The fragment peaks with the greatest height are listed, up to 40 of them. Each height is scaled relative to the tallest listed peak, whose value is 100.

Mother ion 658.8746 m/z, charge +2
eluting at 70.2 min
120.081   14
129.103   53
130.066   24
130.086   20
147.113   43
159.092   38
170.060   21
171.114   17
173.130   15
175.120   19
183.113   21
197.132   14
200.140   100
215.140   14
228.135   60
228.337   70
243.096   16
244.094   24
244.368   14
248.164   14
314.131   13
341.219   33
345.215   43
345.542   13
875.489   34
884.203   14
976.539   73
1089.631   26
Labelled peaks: y1-H2O 129.103 | y1-NH3 130.086 | y1 147.113 | a2 200.140 | int LT 215.140 | b2 228.135 | b3 341.219 | y9 875.489 | y10 976.539 | y11 1089.631
Call: NLLTGAASETIVK 0.90
Precursor mass error: -0.1 ppm
Share of listed intensity explained: 53%
Bond coverage: 4 of 12
Stretches of unproven order: N1-L2, G5-V12

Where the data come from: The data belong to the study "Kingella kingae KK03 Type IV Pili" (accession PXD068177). The biological material was derived from Kingella kingae PYKK081. Sample details: strain: KK03; genotype: wild type; material: purified type IV pili; medium: chocolate agar. The protein sample was treated with trypsin for digestion. The instrument in this experiment was Orbitrap Exploris 480.